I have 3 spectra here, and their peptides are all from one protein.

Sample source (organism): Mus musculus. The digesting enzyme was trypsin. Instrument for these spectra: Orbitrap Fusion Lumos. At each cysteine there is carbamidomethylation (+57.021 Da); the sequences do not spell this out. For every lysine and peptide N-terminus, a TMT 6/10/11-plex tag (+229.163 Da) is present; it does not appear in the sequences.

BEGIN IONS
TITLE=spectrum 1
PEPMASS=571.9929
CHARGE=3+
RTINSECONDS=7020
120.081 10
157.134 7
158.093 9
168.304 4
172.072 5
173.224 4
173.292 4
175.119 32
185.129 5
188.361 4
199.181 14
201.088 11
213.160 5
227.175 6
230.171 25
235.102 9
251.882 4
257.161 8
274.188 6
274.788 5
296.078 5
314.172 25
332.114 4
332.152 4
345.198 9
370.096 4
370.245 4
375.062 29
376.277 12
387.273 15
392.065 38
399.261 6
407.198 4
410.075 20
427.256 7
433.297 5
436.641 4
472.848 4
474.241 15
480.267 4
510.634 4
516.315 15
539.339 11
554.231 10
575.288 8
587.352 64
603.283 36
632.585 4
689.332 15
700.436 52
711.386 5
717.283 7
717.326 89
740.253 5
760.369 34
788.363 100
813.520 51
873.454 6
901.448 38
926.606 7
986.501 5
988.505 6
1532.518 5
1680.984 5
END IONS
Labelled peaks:
| m/z | ion |
|---|---|
| 157.13 | internal AL-CO |
| 158.09 | y1-NH3 |
| 175.12 | y1 |
| 185.13 | internal AL |
| 199.18 | internal LL-CO |
| 201.09 | internal AE |
| 213.16 | internal LV |
| 227.18 | internal LL |
| 230.17 | tag ion |
| 257.16 | y2-NH3 |
| 274.19 | y2 |
| 314.17 | internal LAE |
| 345.20 | b1 |
| 370.25 | y3-NH3 |
| 387.27 | y3 |
| 427.26 | internal LLAE |
| 474.24 | b2 |
| 516.32 | y4 |
| 575.29 | a3 |
| 587.35 | y5 |
| 603.28 | b3 |
| 689.33 | a4 |
| 700.44 | y6 |
| 717.33 | b4 |
| 760.37 | a5 |
| 788.36 | b5 |
| 813.52 | y7 |
| 873.45 | a6 |
| 901.45 | b6 |
| 926.61 | y8 |
Sequence: DEENALLLAELVR
P(correct): 99%

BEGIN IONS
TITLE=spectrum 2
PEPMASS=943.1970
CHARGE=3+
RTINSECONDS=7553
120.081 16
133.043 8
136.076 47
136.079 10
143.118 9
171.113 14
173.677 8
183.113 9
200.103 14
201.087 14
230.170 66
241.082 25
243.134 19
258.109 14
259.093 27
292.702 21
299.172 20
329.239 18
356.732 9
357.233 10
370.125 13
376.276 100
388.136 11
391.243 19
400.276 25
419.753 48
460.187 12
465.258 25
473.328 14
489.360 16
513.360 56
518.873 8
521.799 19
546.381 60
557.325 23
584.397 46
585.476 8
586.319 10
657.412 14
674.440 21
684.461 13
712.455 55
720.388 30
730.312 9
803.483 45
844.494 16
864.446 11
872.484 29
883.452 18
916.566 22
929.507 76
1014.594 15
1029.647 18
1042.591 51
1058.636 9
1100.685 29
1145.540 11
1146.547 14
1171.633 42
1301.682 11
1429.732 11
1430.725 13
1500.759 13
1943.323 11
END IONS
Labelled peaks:
| m/z | ion |
|---|---|
| 133.04 | immonium C(cam) |
| 143.12 | internal GL-CO |
| 171.11 | internal GL |
| 200.10 | internal AQ |
| 201.09 | internal EA |
| 230.17 | tag ion |
| 241.08 | internal EE-H2O |
| 243.13 | internal LE |
| 258.11 | internal EQ |
| 259.09 | internal EE |
| 299.17 | internal AQV |
| 329.24 | b1 |
| 370.13 | internal EEE-H2O |
| 376.28 | y1 |
| 388.14 | internal EEE |
| 400.28 | b2 |
| 460.19 | internal CGLE |
| 489.36 | y2 |
| 513.36 | b3 |
| 546.38 | y3 |
| 584.40 | b4 |
| 657.41 | y4-NH3 |
| 674.44 | y4 |
| 684.46 | a5 |
| 712.46 | b5 |
| 803.48 | y5 |
| 844.49 | a6 |
| 872.48 | b6 |
| 916.57 | y6 |
| 929.51 | b7 |
| 1014.59 | a8 |
| 1029.65 | y7 |
| 1042.59 | b8 |
| 1100.69 | y8 |
| 1171.63 | b9 |
| 1500.76 | b12 |
Sequence: VALAQCGLEEEAQVALLEQGIK
P(correct): 99%

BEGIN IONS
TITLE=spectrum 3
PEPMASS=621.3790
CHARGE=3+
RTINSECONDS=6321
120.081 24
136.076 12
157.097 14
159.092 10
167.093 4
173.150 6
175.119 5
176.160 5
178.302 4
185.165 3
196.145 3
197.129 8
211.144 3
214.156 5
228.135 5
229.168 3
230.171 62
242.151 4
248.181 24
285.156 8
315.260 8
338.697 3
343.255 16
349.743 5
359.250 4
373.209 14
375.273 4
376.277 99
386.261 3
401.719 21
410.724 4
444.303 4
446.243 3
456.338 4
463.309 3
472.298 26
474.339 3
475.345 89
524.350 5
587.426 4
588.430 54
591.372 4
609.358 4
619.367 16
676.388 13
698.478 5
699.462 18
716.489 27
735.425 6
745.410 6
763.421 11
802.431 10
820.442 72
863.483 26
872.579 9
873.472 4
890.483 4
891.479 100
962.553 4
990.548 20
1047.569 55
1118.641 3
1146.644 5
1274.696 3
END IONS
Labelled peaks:
| m/z | ion |
|---|---|
| 120.08 | immonium F |
| 157.10 | internal VG |
| 214.16 | internal QL-CO |
| 228.14 | internal VQ |
| 230.17 | tag ion |
| 242.15 | internal QL |
| 285.16 | internal GVQ |
| 315.26 | a1 |
| 343.26 | b1 |
| 359.25 | y1-NH3 |
| 376.28 | y1 |
| 444.30 | a2 |
| 472.30 | b2 |
| 475.35 | y2 |
| 588.43 | y3 |
| 591.37 | a3 |
| 619.37 | b3 |
| 676.39 | b4 |
| 698.48 | y4-H2O |
| 699.46 | y4-NH3 |
| 716.49 | y4 |
| 735.43 | a5 |
| 745.41 | b5-H2O |
| 763.42 | b5 |
| 802.43 | b6-H2O |
| 820.44 | b6 |
| 863.48 | a7 |
| 872.58 | y6 |
| 873.47 | b7-H2O |
| 891.48 | b7 |
| 962.55 | a8 |
| 990.55 | b8 |
| 1047.57 | b9 |
| 1118.64 | a10 |
| 1146.64 | b10 |
| 1274.70 | b11 |
Sequence: LEFGSGAVGVQLVK
P(correct): 99%

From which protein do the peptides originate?
Carnosine synthase 1 (Carns1, Q6ZPS2).

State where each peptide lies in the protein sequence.
VALAQCGLEEEAQVALLEQGIK (272-293), DEENALLLAELVR (449-461), LEFGSGAVGVQLVK (553-566).

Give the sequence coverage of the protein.
49 out of 827 residues (6%).